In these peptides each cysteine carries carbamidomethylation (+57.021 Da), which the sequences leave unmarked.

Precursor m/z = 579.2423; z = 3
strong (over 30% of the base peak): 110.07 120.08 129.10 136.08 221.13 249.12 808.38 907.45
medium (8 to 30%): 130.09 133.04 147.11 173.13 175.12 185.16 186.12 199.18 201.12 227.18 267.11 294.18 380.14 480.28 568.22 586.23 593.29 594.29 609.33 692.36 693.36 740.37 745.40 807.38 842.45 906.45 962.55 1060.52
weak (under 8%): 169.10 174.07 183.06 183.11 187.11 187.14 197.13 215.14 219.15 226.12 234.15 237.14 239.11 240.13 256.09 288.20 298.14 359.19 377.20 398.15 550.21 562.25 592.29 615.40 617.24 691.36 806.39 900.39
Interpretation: HEMTSYSCMESVFK
Certainty: very high, 99%
Mods: only the fixed ones | Chemical formula: C73H110N18O25S3 | Monoisotopic mass: 1734.7052 Da | Matched intensity: 41% | Cleavages seen: 10 of 13 | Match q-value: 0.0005 | Neutral mass: 1734.705 Da | Stretches of unproven order: H1-E2, T4-S5, Y6-S7
Peak labels:
110.07: H immonium
120.08: F immonium
129.10: y1-H2O
130.09: y1-NH3
133.04: C(cam) immonium
136.08: Y immonium
147.11: y1
197.13: y3++
239.11: a2
267.11: b2
294.18: y2
380.14: b3-H2O
398.15: b3
480.28: y4
568.22: b5-H2O
586.23: b5
609.33: y5
740.37: y6
900.39: y7

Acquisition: The study's record names Spodoptera frugiperda and Trichoplusia ni. Conditions of this sample: strain: Sf21; material: cells; extract: tryptic peptides, high pH reversed-phase prefractionated; method: MaxQuant Andromeda peak list, HCD FTMS. Digestion: trypsin. Fragment peaks have been charge-reduced to 1+ wherever their charge could be determined.